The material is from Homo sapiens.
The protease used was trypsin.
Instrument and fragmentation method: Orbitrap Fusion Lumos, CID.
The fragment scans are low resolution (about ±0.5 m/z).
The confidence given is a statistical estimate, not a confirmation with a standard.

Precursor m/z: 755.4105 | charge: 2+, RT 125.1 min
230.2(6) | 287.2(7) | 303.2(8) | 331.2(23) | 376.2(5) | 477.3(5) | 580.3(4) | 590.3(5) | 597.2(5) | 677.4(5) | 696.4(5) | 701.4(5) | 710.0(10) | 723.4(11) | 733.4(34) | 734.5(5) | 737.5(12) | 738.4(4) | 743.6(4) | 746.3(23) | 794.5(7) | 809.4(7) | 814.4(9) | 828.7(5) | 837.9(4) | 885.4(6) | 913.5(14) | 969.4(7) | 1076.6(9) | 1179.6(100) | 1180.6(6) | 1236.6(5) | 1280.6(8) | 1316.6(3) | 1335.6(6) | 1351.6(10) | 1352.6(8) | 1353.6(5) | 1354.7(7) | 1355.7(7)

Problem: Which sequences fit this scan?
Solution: [TMT6plex]-TPLC[Carbamidomethyl]LVYC[Carbamidomethyl]VR
Reliability: very high

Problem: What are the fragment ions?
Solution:
m/z 597.2: y4
m/z 696.4: y5
m/z 809.4: y6
m/z 969.4: y7
m/z 1179.6: y9
m/z 590.3: y9^2+
m/z 331.2: b1
m/z 701.4: b4
m/z 814.4: b5
m/z 913.5: b6
m/z 1076.6: b7
m/z 1236.6: b8
m/z 1335.6: b9
m/z 580.3: y4-17
m/z 303.2: a1
m/z 746.3: parent-18^2+
m/z 1180.6: y9 isotope

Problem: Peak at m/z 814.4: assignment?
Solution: The ion b5 accounts for m/z 814.4: the first 5 residues (TPLCL), charge 1+.

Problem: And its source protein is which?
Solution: Protein KTI12 homolog (KTI12, Q96EK9), residues 100 to 109.